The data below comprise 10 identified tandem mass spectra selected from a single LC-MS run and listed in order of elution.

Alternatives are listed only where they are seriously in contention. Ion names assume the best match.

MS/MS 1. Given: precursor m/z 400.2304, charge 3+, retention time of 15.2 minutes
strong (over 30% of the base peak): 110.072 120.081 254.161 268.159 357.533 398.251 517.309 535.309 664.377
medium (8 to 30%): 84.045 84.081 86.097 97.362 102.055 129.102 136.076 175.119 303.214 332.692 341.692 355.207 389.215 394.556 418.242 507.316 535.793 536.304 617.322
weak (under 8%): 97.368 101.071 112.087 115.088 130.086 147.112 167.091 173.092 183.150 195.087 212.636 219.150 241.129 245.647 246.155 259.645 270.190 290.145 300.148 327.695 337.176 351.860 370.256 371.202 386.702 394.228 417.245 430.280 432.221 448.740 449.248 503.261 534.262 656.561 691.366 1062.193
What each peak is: 147.112 y1, 303.214 y2, 418.242 y3, 517.309 y4, 664.377 y5, 332.692 y5++, 270.190 b2, 398.251 b3, 535.309 b4, 268.159 b4++, 341.692 b5++, 448.740 b7++, 129.102 y1-H2O, 130.086 y1-NH3, 259.645 b4-NH3++, 370.256 a3, 507.316 a4, 394.228 prec-H2O+++, 394.556 prec-NH3+++, 371.202 int VDR, 84.045 imm Q-NH3, 84.081 imm K-NH3, 86.097 imm L/I, 101.071 imm Q, 110.072 imm H, 112.087 imm R-NH3, 120.081 imm F
Proposed peptide: RLQHFVDRK (confidence 99%)
Formula: C53H87N19O13 | Theoretical neutral mass: 1197.6731 Da | Precursor error: -3.1 ppm | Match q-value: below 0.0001 | Species: Paracoccus denitrificans

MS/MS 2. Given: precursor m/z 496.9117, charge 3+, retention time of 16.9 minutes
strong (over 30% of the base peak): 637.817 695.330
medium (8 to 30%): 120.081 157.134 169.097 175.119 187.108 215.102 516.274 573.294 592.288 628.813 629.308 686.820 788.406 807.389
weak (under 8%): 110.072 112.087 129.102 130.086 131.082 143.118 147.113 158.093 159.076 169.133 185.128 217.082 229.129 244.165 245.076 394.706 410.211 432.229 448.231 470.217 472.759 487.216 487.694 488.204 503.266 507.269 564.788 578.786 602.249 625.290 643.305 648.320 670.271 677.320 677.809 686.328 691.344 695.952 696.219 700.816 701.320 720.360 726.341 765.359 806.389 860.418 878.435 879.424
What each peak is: 175.119 y1, 448.231 y4, 592.288 y6, 788.406 y8, 394.706 y8++, 472.759 y9++, 516.274 y10++, 573.294 y11++, 637.817 y12++, 695.330 y13++, 215.102 b2, 701.320 b6, 158.093 y1-NH3, 229.129 y2-NH3, 507.269 y10-H2O++, 628.813 y12-H2O++, 629.308 y12-NH3++, 686.328 y13-H2O++, 686.820 y13-NH3++, 879.424 b8-H2O, 187.108 a2, 217.082 int DE-CO, 245.076 int DE, 112.087 imm R-NH3
Proposed peptide: VDENSRPVGSCVAR (confidence 90%)
Species: Paracoccus denitrificans

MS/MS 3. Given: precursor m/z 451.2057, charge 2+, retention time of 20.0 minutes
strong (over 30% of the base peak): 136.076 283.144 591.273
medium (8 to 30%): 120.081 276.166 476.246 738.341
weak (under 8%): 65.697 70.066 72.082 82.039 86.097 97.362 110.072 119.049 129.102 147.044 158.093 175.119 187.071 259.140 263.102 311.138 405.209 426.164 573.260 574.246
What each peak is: 175.119 y1, 276.166 y2, 405.209 y3, 476.246 y4, 591.273 y5, 738.341 y6, 311.138 b2, 426.164 b3, 158.093 y1-NH3, 259.140 y2-NH3, 573.260 y5-H2O, 574.246 y5-NH3, 283.144 a2, 187.071 int DA, 263.102 int FD, 120.081 imm F, 136.076 imm Y
Proposed peptide: YFDAETR (confidence 99%)
Formula: C40H56N10O14 | Theoretical neutral mass: 900.3977 Da | Precursor error: -1.0 ppm | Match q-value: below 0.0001 | Species: Paracoccus denitrificans

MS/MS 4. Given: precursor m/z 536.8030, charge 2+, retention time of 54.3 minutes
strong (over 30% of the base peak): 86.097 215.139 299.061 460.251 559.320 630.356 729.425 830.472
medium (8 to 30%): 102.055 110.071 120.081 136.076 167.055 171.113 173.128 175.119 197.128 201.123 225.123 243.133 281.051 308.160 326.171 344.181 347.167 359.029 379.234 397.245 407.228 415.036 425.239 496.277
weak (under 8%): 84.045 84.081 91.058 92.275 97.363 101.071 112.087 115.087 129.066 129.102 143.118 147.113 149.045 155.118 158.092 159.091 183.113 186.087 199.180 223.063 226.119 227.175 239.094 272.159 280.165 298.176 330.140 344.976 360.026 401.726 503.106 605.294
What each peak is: 175.119 y1, 347.167 y3, 460.251 y4, 559.320 y5, 280.165 y5++, 630.356 y6, 729.425 y7, 830.472 y8, 243.133 b2, 344.181 b3, 158.092 y1-NH3, 330.140 y3-NH3, 407.228 y8-NH3++, 225.123 b2-H2O, 326.171 b3-H2O, 425.239 b4-H2O, 496.277 b5-H2O, 102.055 a1, 215.139 a2, 143.118 int VA-CO, 171.113 int VA, 173.128 int TV-CO, 183.113 int TV-H2O, 201.123 int TV, 272.159 int TVA, 84.045 imm E-H2O, 86.097 imm L/I, 112.087 imm R-NH3
Proposed peptide: ELTVAVLGDR (confidence 99%)
Formula: C46H81N13O16 | Theoretical neutral mass: 1071.5924 Da | Precursor error: -0.9 ppm | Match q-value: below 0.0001 | Species: Paracoccus denitrificans

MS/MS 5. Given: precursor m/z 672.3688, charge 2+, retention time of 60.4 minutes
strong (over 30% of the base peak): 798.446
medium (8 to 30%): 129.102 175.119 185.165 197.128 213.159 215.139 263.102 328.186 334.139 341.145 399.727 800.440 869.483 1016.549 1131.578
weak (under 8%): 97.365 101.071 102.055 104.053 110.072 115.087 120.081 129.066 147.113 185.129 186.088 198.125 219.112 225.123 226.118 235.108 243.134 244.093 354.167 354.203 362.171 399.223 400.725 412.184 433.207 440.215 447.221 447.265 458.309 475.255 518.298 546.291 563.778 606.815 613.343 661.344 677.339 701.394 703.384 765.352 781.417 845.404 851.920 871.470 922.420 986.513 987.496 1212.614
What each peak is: 175.119 y1, 458.309 y4, 701.394 y7, 798.446 y8, 399.727 y8++, 869.483 y9, 1016.549 y10, 1131.578 y11, 213.159 b2, 328.186 b3, 475.255 b4, 546.291 b5, 781.417 y8-NH3, 606.815 y12-H2O++, 185.165 a2, 518.298 a5, 185.129 int IA, 219.112 int FA, 226.118 int APG, 235.108 int DF-CO, 244.093 int GGE, 263.102 int DF, 334.139 int DFA, 341.145 int PGGE, 362.171 int VDF, 399.223 int GEVI, 433.207 int VDFA, 440.215 int PGGEV, 102.055 imm E, 120.081 imm F
Proposed peptide: LVDFAPGGEVIAR (confidence 99%)
Formula: C61H98N16O18 | Theoretical neutral mass: 1342.7245 Da | Precursor error: -1.1 ppm | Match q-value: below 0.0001 | Species: Paracoccus denitrificans

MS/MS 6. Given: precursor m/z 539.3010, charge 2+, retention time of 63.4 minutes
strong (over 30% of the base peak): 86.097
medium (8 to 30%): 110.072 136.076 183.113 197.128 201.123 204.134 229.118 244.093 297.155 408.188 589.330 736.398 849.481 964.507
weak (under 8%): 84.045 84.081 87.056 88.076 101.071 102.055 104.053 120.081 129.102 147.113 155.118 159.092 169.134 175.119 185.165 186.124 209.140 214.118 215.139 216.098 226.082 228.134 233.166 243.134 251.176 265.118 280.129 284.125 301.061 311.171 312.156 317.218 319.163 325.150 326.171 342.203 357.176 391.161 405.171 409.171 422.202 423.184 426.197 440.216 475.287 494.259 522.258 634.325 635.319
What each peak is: 147.113 y1, 204.134 y2, 317.218 y3, 475.287 y5, 589.330 y6, 736.398 y7, 849.481 y8, 964.507 y9, 229.118 b2, 342.203 b3, 129.102 y1-H2O, 186.124 y2-H2O, 201.123 a2, 197.128 int TL-H2O, 215.139 int TL, 84.081 imm K-NH3, 86.097 imm L/I, 87.056 imm N, 120.081 imm F
Proposed peptide: IDIFNGTLGK (confidence 99%)
Formula: C49H80N12O15 | Theoretical neutral mass: 1076.5866 Da | Precursor error: +0.8 ppm | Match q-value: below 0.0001 | Species: Paracoccus denitrificans

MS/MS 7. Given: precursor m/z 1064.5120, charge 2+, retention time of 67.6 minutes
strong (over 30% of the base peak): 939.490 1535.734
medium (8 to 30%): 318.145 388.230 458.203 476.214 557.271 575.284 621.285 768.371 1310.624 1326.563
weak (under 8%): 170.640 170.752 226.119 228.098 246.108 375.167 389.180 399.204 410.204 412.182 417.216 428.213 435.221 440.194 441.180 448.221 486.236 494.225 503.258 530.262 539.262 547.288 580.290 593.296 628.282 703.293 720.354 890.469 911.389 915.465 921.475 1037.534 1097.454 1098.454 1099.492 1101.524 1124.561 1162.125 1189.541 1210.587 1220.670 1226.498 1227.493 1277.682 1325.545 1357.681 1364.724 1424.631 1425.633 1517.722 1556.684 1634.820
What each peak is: 435.221 y5, 621.285 y7, 720.354 y8, 890.469 y10, 1037.534 y11, 1124.561 y12, 1310.624 y14, 1535.734 y16, 768.371 y16++, 1634.820 y17, 246.108 b3, 494.225 b5, 593.296 b6, 1517.722 y16-H2O, 228.098 b3-H2O, 375.167 b4-H2O, 476.214 b5-H2O, 575.284 b6-H2O, 226.119 int PQ, 412.182 int PQGE
Proposed peptide: SASFTVPQGESFGLVGESGSGK (confidence 90%)
Formula: C92H142N24O34 | Theoretical neutral mass: 2127.0120 Da | Precursor error: -1.2 ppm | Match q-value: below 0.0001 | Species: Paracoccus denitrificans

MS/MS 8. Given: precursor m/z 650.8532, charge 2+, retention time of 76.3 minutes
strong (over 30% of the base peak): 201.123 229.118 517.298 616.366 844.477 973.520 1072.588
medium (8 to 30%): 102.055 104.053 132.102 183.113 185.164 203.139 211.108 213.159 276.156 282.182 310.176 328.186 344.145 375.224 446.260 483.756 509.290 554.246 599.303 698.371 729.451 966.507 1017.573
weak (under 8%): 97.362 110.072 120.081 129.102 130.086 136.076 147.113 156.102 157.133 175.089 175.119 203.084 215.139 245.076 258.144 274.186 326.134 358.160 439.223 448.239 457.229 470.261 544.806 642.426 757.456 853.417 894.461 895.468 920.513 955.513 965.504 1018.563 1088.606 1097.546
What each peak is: 147.113 y1, 276.156 y2, 375.224 y3, 446.260 y4, 517.298 y5, 616.366 y6, 729.451 y7, 844.477 y8, 973.520 y9, 1072.588 y10, 229.118 b2, 328.186 b3, 457.229 b4, 129.102 y1-H2O, 130.086 y1-NH3, 258.144 y2-H2O, 955.513 y9-H2O, 211.108 b2-H2O, 310.176 b3-H2O, 439.223 b4-H2O, 554.246 b5-H2O, 102.055 a1, 201.123 a2, 185.164 int IV-CO, 213.159 int IV, 245.076 int ED, 326.134 int VED-H2O, 344.145 int VED, 358.160 int EDI
Proposed peptide: EVVEDIVAAVEK (confidence 99%)
Formula: C57H97N13O21 | Theoretical neutral mass: 1299.6922 Da | Precursor error: -0.3 ppm | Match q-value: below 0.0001 | Species: Paracoccus denitrificans

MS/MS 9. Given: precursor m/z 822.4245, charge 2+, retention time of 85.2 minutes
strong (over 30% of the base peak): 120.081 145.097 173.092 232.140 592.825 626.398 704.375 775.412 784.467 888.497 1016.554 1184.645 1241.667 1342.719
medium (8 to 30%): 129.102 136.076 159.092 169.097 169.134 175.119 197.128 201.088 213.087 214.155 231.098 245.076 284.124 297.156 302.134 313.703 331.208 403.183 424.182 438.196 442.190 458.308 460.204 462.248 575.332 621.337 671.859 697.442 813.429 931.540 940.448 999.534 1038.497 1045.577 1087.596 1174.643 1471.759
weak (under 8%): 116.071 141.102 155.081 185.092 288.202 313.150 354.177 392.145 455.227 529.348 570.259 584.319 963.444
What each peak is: 175.119 y1, 232.140 y2, 331.208 y3, 462.248 y4, 575.332 y5, 704.375 y6, 775.412 y7, 888.497 y8, 1016.554 y9, 1087.596 y10, 1184.645 y11, 592.825 y11++, 1241.667 y12, 621.337 y12++, 1342.719 y13, 671.859 y13++, 1471.759 y14, 173.092 b2, 302.134 b3, 403.183 b4, 460.204 b5, 999.534 y9-NH3, 155.081 b2-H2O, 284.124 b3-H2O, 442.190 b5-H2O, 145.097 a2, 141.102 int PA-CO, 169.097 int PA, 201.088 int AE, 213.087 int ET-H2O, 231.098 int ET, 297.156 int PAQ, 354.177 int GPAQ
Proposed peptide: TAETGPAQLAELMVGR (confidence 99%)
Formula: C69H118N20O24S | Theoretical neutral mass: 1642.8349 Da | Precursor error: -0.2 ppm | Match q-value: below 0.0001 | Species: Paracoccus denitrificans

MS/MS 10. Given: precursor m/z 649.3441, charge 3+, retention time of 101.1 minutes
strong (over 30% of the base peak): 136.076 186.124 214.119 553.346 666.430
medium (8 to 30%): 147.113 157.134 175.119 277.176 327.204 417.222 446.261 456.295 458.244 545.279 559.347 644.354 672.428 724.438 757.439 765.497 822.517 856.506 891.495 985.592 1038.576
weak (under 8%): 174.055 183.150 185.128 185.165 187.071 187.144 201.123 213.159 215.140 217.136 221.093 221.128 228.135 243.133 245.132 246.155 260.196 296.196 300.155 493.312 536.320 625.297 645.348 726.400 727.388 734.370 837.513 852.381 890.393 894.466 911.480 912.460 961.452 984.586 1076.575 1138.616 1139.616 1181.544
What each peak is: 175.119 y1, 246.155 y2, 456.295 y4, 553.346 y5, 277.176 y5++, 666.430 y6, 765.497 y7, 822.517 y8, 985.592 y9, 214.119 b2, 327.204 b3, 458.244 b4, 961.452 b9, 1181.544 b11, 536.320 y5-NH3, 186.124 a2, 157.134 int IA-CO, 185.128 int IA, 185.165 int VI-CO, 187.071 int DA, 187.144 int LT-CO, 213.159 int VI, 215.140 int LT, 217.136 int IM-CO, 221.093 int YG, 245.132 int IM, 136.076 imm Y
Proposed peptide: NVIMLTCDAYGVLPPIAR (confidence 90%)
Species: Paracoccus denitrificans

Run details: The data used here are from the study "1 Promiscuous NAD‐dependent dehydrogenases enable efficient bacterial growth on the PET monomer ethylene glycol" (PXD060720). The sample was prepared from Paracoccus denitrificans SD1. Recorded for this sample: material: cells. The peptides come from proteins digested with trypsin. Instrument and fragmentation method: Orbitrap Exploris 480, HCD.